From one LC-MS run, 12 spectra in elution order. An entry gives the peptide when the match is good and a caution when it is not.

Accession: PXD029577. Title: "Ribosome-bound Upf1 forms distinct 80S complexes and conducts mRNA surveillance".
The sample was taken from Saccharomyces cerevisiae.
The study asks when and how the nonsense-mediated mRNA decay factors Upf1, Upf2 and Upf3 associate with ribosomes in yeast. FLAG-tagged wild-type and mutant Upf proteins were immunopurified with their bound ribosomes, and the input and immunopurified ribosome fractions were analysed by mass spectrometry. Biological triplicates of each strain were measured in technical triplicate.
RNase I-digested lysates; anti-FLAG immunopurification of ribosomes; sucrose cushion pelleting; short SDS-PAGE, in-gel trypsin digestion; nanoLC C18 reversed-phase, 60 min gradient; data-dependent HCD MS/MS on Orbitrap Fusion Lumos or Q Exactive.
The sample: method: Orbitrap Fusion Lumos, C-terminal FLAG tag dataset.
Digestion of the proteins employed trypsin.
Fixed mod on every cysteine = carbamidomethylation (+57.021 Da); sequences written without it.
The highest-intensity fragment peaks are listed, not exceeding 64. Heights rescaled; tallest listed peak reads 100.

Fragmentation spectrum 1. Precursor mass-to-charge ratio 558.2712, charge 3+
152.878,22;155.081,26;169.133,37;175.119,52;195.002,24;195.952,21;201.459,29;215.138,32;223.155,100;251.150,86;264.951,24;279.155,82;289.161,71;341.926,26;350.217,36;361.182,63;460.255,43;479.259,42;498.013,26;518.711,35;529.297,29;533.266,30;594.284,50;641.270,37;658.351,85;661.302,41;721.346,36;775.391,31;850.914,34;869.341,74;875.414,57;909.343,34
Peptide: IETEEPVGPSTGAETR (0.90)
Precursor error: -2.0 ppm; Stretches of unproven order: I1-V7, G8-P9, S10-T11, G12-T15
Annotation: y1 (175.119), y5 (533.266), y7 (721.346), y7++ (361.182), y9 (875.414), a2 (215.138)

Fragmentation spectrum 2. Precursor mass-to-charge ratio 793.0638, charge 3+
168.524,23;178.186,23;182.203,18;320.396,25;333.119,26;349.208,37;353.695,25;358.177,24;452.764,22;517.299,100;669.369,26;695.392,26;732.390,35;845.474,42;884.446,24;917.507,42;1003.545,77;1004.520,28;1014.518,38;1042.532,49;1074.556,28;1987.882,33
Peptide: SNRPTITGGSAM[+15.9949]NASALNTPATTK (0.90)
Precursor error: -0.3 ppm; Stretches of unproven order: S1-I6, T7-A11, M12-A14, S15-A16, N18-T19, P20-A21, T22-K24
Annotation: y3 (349.208), y5 (517.299), y7 (732.390), y8 (845.474), y10 (1003.545), b6 (669.369), b11 (1042.532)

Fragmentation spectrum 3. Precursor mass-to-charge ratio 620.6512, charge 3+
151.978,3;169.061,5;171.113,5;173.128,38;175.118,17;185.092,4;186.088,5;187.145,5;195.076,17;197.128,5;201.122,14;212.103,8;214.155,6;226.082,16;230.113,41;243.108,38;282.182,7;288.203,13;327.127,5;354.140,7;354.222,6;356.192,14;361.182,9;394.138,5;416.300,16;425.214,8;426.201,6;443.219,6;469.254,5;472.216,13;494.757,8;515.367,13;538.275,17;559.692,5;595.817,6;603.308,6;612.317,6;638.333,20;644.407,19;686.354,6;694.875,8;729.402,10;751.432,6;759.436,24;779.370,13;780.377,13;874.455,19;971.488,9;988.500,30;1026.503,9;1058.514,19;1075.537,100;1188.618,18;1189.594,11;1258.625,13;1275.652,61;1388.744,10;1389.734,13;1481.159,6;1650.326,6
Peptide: TQNQISISNDDEVKLR (0.99)
Precursor error: -3.6 ppm; Stretches of unproven order: T1-Q2, N3-Q4
Annotation: y1 (175.118), y2 (288.203), y3 (416.300), y4 (515.367), y5 (644.407), y6 (759.436), y7 (874.455), y8 (988.500), y8++ (494.757), y9 (1075.537), y9++ (538.275), y10 (1188.618), y11 (1275.652), y11++ (638.333), y12 (1388.744), y12++ (694.875), b2 (230.113), b4 (472.216), y8-NH3 (971.488), y9-NH3 (1058.514), y11-NH3 (1258.625), y12-NH3++ (686.354), b2-H2O (212.103), b3-NH3 (327.127), int IS-CO (173.128), int IS (201.122), int QN (243.108), int NQI (356.192)

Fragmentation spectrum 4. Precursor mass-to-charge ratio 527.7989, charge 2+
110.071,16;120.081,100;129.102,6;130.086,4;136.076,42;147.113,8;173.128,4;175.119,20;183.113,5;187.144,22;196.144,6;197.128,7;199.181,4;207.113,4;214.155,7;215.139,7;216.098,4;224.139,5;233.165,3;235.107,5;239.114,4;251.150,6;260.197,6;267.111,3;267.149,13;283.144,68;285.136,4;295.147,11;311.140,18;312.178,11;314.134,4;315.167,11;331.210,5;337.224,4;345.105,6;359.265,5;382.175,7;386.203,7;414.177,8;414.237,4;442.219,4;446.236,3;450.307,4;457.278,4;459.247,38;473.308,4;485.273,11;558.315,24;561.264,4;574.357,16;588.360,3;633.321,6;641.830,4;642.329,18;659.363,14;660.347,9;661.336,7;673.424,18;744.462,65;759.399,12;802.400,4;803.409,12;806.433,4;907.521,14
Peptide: FYAVTNVLK (0.99)
Precursor error: -2.5 ppm; Stretches of unproven order: none
Annotation: y1 (147.113), y2 (260.197), y3 (359.265), y4 (473.308), y5 (574.357), y6 (673.424), y7 (744.462), y8 (907.521), b2 (311.140), b3 (382.175), y1-H2O (129.102), y1-NH3 (130.086), a2 (283.144), int YA-CO (207.113), int TN (216.098), int YA (235.107), int VTN (315.167), int AVTN (386.203), int VTNV (414.237), F immonium (120.081), Y immonium (136.076)

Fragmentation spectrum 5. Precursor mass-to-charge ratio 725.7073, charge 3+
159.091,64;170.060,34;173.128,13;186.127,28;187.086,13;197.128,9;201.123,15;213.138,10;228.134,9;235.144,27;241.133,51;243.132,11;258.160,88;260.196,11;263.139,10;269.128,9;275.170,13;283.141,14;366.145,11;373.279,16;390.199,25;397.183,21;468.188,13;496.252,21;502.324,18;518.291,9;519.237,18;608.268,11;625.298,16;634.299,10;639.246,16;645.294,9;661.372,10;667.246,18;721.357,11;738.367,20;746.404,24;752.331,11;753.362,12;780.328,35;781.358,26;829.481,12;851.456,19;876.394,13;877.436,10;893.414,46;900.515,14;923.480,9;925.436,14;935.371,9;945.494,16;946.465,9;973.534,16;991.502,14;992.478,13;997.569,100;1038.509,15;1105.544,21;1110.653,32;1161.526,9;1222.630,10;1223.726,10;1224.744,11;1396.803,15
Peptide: WVDENGNHLLPANNVELIK (0.90)
Precursor error: -5.5 ppm; Stretches of unproven order: W1-V2, D3-H8, N13-V15, I18-K19
Annotation: y2 (260.196), y3 (373.279), y4 (502.324), y7 (829.481), y8 (900.515), y9 (997.569), y10 (1110.653), y11 (1223.726), y17++ (945.494), b8-NH3 (935.371), b8-NH3++ (468.188), b10-NH3 (1161.526), b16-NH3++ (893.414), a2 (258.160), int PAN (283.141), int PANN (397.183), int PANNV (496.252), int PANNVE (625.298), W immonium (159.091)

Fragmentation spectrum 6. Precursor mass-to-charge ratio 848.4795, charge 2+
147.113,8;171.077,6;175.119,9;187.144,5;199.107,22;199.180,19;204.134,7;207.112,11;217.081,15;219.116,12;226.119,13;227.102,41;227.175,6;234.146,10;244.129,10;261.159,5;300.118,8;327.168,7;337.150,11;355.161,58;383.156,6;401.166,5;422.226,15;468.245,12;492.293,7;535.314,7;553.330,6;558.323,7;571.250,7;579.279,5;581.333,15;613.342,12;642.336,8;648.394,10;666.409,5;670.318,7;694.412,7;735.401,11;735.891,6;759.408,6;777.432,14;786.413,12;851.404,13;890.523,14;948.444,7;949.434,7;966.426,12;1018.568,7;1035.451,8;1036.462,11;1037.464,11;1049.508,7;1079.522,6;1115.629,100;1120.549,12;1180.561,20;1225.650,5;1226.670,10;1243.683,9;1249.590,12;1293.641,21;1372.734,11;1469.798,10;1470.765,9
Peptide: ILPEQPQLELLSTSK (0.99)
Precursor error: -0.6 ppm; Stretches of unproven order: S12-T13
Annotation: y1 (147.113), y2 (234.146), y4 (422.226), y5 (535.314), y6 (648.394), y7 (777.432), y8 (890.523), y9 (1018.568), y10 (1115.629), y10++ (558.323), y11 (1243.683), y12 (1372.734), y13 (1469.798), y13++ (735.401), b2 (227.175), b5 (581.333), y11-NH3 (1226.670), y11-H2O++ (613.342), a2 (199.180), int PEQ-H2O (337.150), int PEQ (355.161), int LPEQ (468.245), int PQLELL (694.412)

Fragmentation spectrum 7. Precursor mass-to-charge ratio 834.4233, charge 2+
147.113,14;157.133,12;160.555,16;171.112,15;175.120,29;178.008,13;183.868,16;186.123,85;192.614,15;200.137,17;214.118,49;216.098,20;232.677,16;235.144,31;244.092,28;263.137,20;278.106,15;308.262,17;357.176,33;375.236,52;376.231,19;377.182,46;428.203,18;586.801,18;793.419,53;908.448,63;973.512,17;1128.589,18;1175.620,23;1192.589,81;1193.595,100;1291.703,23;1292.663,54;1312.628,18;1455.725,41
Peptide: NVYVGNIDFVGDSLR (0.99)
Precursor error: +0.3 ppm; Stretches of unproven order: N1-V2, G5-I7, F9-D12, S13-L14
Annotation: y1 (175.120), y3 (375.236), y7 (793.419), y8 (908.448), y11 (1192.589), b2 (214.118), b3 (377.182), a2 (186.123), int VY-CO (235.144), int VY (263.137), y11 isotope (1193.595)

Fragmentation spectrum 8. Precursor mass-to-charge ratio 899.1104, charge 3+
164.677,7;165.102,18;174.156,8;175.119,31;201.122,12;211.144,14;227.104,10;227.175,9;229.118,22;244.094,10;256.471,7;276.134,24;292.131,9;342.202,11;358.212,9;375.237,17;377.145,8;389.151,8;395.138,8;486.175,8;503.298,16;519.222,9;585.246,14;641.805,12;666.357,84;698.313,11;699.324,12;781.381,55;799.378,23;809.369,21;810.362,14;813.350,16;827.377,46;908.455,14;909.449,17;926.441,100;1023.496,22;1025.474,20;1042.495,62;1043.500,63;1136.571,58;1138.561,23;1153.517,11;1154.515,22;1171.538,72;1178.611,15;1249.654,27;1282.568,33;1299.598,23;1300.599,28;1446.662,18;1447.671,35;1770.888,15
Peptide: IDICTSHVPLIFQENFDYQSLR (0.99)
Precursor error: -0.7 ppm; Stretches of unproven order: I1-D2, C4-H7, N15-F16, S20-L21
Annotation: y1 (175.119), y3 (375.237), y4 (503.298), y5 (666.357), y6 (781.381), y8 (1042.495), y9 (1171.538), y10 (1299.598), y11 (1446.662), b2 (229.118), b3 (342.202), b7 (827.377), b8 (926.441), b9 (1023.496), b10 (1136.571), b11 (1249.654), y3-NH3 (358.212), y8-NH3 (1025.474), y9-H2O (1153.517), y9-NH3 (1154.515), y10-NH3 (1282.568), b7-H2O (809.369), a2 (201.122), a7 (799.378), int PL (211.144), int LI (227.175), int EN (244.094), int FQ (276.134), int YQ (292.131), int NFD (377.145), int DIC (389.151), int CTSH (486.175), int FQEN (519.222), y8 isotope (1043.500), y10 isotope (1300.599)

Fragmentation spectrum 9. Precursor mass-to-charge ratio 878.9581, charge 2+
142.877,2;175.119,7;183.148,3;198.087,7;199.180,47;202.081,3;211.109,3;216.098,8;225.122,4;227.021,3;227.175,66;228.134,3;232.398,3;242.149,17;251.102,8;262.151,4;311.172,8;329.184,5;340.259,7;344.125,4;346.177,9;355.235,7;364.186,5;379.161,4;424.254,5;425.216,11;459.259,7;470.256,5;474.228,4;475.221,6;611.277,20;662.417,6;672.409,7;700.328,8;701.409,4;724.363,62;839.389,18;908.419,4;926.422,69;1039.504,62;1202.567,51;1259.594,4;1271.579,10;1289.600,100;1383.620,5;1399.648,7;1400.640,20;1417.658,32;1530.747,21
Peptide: ILLQSYISDLGEYSR (0.99)
Precursor error: -1.5 ppm; Stretches of unproven order: G11-E12
Annotation: y1 (175.119), y2 (262.151), y3 (425.216), y5 (611.277), y6 (724.363), y7 (839.389), y8 (926.422), y9 (1039.504), y10 (1202.567), y11 (1289.600), y12 (1417.658), y13 (1530.747), b2 (227.175), b3 (340.259), y11-H2O (1271.579), y12-H2O (1399.648), y12-NH3 (1400.640), y12-H2O++ (700.328), a2 (199.180), int QS-H2O (198.087), int QS (216.098), int LQ (242.149), int SY (251.102), int LQS-H2O (311.172), int LQS (329.184), int SYI-H2O (346.177), int LLQ (355.235), int SYI (364.186), int QSY (379.161)

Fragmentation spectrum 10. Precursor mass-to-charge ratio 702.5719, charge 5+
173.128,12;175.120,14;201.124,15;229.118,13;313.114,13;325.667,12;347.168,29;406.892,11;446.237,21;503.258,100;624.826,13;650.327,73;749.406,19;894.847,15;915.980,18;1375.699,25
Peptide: LDNTVNVTGLAHITEIADKKPEDLSALFGVGDR (0.60)
Annotation: y1 (175.120), y3 (347.168), y4 (446.237), y5 (503.258), y6 (650.327), y6++ (325.667), y13 (1375.699), b2 (229.118), a2 (201.124)

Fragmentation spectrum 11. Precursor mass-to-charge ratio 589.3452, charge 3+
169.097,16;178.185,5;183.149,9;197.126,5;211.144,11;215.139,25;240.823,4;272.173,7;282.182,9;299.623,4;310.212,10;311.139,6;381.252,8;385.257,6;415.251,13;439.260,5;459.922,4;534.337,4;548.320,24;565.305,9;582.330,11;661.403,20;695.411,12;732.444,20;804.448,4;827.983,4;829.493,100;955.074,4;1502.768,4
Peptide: EIPLVASNIPAIYLPR (0.90)
Precursor error: -0.0 ppm; Stretches of unproven order: E1-I9, P15-R16
Annotation: y2 (272.173), y3 (385.257), y4 (548.320), y5 (661.403), y6 (732.444), y7 (829.493), y7++ (415.251), a2 (215.139), int PA (169.097), int IP-CO (183.149), int IP (211.144), int IPA (282.182), int PLV (310.212), int PLVA (381.252)

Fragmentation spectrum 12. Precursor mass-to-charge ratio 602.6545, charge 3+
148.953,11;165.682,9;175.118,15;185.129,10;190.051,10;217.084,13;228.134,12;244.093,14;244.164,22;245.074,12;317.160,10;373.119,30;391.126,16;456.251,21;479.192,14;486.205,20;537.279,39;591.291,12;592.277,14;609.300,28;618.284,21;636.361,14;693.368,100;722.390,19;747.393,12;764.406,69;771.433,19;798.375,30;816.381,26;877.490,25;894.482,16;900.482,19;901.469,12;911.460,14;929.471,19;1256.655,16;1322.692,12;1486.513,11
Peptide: LDEM[+15.9949]LPTILAGVTNFR (0.90)
Precursor error: +1.3 ppm; Stretches of unproven order: L1-L5, P6-T7, G11-V12, T13-F15
Annotation: y1 (175.118), y4 (537.279), y6 (693.368), y7 (764.406), y8 (877.490), b5 (618.284), b7 (816.381), b8 (929.471), b7-H2O (798.375), b8-H2O (911.460), a8 (901.469), int LA (185.129), int AGV (228.134)